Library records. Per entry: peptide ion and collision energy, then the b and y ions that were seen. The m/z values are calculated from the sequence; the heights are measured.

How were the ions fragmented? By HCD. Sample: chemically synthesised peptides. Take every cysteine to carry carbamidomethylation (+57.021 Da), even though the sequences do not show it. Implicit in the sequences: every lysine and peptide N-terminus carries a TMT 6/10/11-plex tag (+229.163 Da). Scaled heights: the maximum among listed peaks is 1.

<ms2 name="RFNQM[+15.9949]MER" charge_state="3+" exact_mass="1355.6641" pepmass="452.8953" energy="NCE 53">
<mzs>175.119 193.639 304.162 324.195 386.271 388.224 435.202 533.340 647.383</mzs>
<intensities>1.00 0.20 0.24 0.18 0.05 0.16 0.19 0.07 0.09</intensities>
<assignment>"y1" "b1^2+" "y2" "b3^2+" "b1" "b4^2+" "y3" "b2" "b3"</assignment>
</ms2>

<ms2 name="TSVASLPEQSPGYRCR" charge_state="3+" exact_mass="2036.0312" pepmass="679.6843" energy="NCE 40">
<mzs>175.119 246.129 327.661 331.218 335.150 356.171 404.698 418.250 448.214 512.243 517.318 576.764 588.355 625.291 675.387 681.833 725.349 760.867 788.472 808.388 810.402 851.952 853.918 895.420 931.967 1014.567 1023.479 1152.521 1249.574 1449.690 1520.727</mzs>
<intensities>0.32 0.02 0.01 0.12 0.09 0.04 0.17 0.22 0.07 0.14 0.38 0.02 0.58 0.25 1.00 0.03 0.05 0.07 0.34 0.12 0.05 0.02 0.07 0.07 0.05 0.08 0.03 0.02 0.12 0.02 0.02</intensities>
<assignment>"y1" "y3^2+" "y4^2+" "b1" "y2" "y5^2+" "y6^2+" "b2" "y7^2+" "y8^2+" "b3" "y9^2+" "b4" "y10^2+" "b5" "y11^2+" "y12^2+" "y13^2+" "b6" "y6" "y14^2+" "b14^2+" "y15^2+" "y7" "b15^2+" "b8" "y8" "y9" "y10" "y12" "y13"</assignment>
</ms2>

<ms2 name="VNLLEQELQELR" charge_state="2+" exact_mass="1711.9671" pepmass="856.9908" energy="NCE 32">
<mzs>175.119 288.203 329.239 417.246 443.282 545.304 556.366 658.388 669.450 787.431 798.492 915.489 926.551 1044.532 1055.593 1157.616 1168.677 1270.700 1296.736 1384.743 1425.779 1538.863</mzs>
<intensities>0.57 0.88 0.91 0.10 0.52 0.12 0.58 0.48 0.63 0.14 0.65 0.48 0.30 0.51 0.63 0.51 0.35 0.27 0.21 1.00 0.47 0.21</intensities>
<assignment>"y1" "y2" "b1" "y3" "b2" "y4" "b3" "y5" "b4" "y6" "b5" "y7" "b6" "y8" "b7" "y9" "b8" "y10" "b9" "y11" "b10" "b11"</assignment>
</ms2>

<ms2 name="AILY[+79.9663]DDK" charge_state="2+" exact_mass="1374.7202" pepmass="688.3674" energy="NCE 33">
<mzs>301.207 376.276 414.291 491.303 527.375 538.267 606.330 770.405 849.359 885.432 962.443 1000.459 1075.527</mzs>
<intensities>0.65 1.00 0.55 0.51 0.23 0.02 0.13 0.09 0.21 0.38 0.33 0.52 0.25</intensities>
<assignment>"b1" "y1" "b2" "y2" "b3" "y6^2+" "y3" "b4" "y4" "b5" "y5" "b6" "y6"</assignment>
</ms2>

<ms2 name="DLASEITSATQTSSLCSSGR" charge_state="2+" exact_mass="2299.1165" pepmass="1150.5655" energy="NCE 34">
<mzs>175.119 232.140 319.172 345.197 406.204 458.281 529.318 566.235 616.350 679.319 745.393 766.351 853.383 858.477 954.431 959.525 1046.557 1082.490 1117.594 1183.537 1218.641 1254.574 1341.606 1442.654 1555.738 1684.781 1771.813 1842.850</mzs>
<intensities>0.13 0.05 0.09 0.81 0.11 0.68 0.81 0.16 0.38 0.07 1.00 0.15 0.18 0.69 0.22 0.39 0.15 0.17 0.20 0.24 0.10 0.22 0.29 0.41 0.15 0.05 0.09 0.06</intensities>
<assignment>"y1" "y2" "y3" "b1" "y4" "b2" "b3" "y5" "b4" "y6" "b5" "y7" "y8" "b6" "y9" "b7" "b8" "y10" "b9" "y11" "b10" "y12" "y13" "y14" "y15" "y16" "y17" "y18"</assignment>
</ms2>

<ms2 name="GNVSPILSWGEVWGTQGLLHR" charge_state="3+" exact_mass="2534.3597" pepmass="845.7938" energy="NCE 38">
<mzs>175.119 312.178 401.235 425.262 500.303 587.335 595.367 797.472 824.474 881.495 910.556 997.588 1067.574 1166.643 1352.707 1369.731</mzs>
<intensities>0.30 0.20 0.19 0.12 0.37 1.00 0.16 0.91 0.15 0.98 0.63 0.42 0.97 0.21 0.51 0.14</intensities>
<assignment>"y1" "y2" "b2" "y3" "b3" "b4" "y5" "b6" "y7" "y8" "b7" "b8" "y9" "y10" "y12" "b11"</assignment>
</ms2>